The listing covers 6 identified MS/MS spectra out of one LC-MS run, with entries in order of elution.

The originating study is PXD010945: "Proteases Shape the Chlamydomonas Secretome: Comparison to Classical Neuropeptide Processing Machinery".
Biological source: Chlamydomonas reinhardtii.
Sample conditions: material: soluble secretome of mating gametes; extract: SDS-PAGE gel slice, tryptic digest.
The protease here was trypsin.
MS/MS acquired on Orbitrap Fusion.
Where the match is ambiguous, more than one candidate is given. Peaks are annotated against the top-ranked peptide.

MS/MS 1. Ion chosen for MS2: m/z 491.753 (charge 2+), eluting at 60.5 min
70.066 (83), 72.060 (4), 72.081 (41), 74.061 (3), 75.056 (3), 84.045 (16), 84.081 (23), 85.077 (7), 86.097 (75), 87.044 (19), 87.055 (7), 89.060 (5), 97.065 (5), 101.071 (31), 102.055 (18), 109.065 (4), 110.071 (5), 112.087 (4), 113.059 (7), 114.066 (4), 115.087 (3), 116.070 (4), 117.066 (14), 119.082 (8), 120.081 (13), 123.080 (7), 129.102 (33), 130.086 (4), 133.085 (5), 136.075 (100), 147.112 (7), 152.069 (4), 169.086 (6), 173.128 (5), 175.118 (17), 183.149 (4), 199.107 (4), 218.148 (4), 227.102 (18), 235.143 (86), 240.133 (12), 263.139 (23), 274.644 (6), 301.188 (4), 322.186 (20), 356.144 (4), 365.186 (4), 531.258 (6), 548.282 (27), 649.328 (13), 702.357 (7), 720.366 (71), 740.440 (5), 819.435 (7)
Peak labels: 70.066 imm. P, 72.081 imm. V, 74.061 imm. T, 84.045 imm. E-H2O, 102.055 imm. E, 112.087 imm. R-NH3, 120.081 imm. F, 136.075 imm. Y, 175.118 y1, 199.107 int(TP), 227.102 int(PE), 235.143 a2, 263.139 b2, 274.644 y4++, 322.186 y2, 531.258 y4-NH3, 548.282 y4, 649.328 y5, 702.357 y6-H2O, 720.366 y6, 819.435 y7
Interpretation: YVATPEFR [near certain]
Species: Chlamydomonas reinhardtii
Precursor neutral mass: 981.491 Da

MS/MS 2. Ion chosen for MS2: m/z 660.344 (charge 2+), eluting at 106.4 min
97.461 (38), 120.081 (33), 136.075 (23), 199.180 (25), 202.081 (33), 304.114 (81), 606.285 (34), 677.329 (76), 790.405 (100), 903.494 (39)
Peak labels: 304.114 b3, 606.285 y5, 677.329 y6, 790.405 y7, 903.494 y8
Interpretation: TSDLLLAASWDK [very likely]
Species: Chlamydomonas reinhardtii
Precursor neutral mass: 1318.673 Da

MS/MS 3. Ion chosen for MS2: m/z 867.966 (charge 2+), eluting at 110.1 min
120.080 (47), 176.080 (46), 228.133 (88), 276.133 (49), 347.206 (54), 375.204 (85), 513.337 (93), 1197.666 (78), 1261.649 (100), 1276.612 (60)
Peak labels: 120.080 imm. F, 228.133 b3, 276.133 int(AGF), 347.206 a4, 375.204 b4, 513.337 y5, 1197.666 y11-CH4SO, 1261.649 y11
Interpretation: VAGFVPM[+15.9949]YNNIPGLVK [very likely]
Species: Chlamydomonas reinhardtii
Precursor neutral mass: 1733.917 Da

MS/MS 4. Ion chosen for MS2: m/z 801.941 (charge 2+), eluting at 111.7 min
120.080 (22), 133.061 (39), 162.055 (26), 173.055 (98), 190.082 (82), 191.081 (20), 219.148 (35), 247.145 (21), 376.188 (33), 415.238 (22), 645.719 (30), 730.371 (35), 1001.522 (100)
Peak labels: 120.080 imm. F, 219.148 a2, 247.145 b2, 376.188 b3, 415.238 y4-H2O, 730.371 y7, 1001.522 y10
Interpretation: VFELIGLTPAEAQSK [very likely]
Species: Chlamydomonas reinhardtii
Precursor neutral mass: 1601.867 Da

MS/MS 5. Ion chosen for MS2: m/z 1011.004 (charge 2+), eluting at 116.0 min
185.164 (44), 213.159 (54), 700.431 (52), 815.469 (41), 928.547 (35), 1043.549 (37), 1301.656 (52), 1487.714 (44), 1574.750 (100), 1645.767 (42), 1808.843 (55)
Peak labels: 185.164 a2, 213.159 b2, 700.431 y6, 815.469 y7, 928.547 y8, 1301.656 y11, 1487.714 y13, 1574.750 y14, 1645.767 y15, 1808.843 y16
Interpretation: IVYASGEEEDLDLAEIVR [very likely]
Species: Chlamydomonas reinhardtii
Precursor neutral mass: 2019.993 Da

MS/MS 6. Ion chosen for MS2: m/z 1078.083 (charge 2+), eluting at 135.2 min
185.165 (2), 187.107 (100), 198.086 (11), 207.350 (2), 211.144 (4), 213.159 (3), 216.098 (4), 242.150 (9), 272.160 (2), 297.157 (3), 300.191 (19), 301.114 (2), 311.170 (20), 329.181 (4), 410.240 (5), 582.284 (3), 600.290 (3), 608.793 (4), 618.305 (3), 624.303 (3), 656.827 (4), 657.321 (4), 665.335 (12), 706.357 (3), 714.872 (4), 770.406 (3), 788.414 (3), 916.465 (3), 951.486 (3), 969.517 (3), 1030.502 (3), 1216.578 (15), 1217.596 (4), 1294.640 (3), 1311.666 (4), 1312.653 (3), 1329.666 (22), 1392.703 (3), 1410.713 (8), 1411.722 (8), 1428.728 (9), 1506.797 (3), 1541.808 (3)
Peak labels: 185.165 int(LV-CO), 187.107 y2, 198.086 int(QS-H2O), 211.144 int(LP), 213.159 int(LV), 216.098 int(QS), 242.150 int(LQ), 272.160 b3, 300.191 y3, 301.114 int(NGE), 311.170 int(LQS-H2O), 329.181 int(LQS), 618.305 b7, 657.321 b8-H2O, 770.406 b9-H2O, 788.414 b9, 916.465 b10, 1216.578 b13, 1329.666 b14, 1410.713 b15-H2O, 1411.722 b15-H2O isotope, 1428.728 b15, 1541.808 b16
Interpretation: VATTSGTGLQNGELVLQSVLPA [near certain]
Species: Chlamydomonas reinhardtii
Precursor neutral mass: 2154.151 Da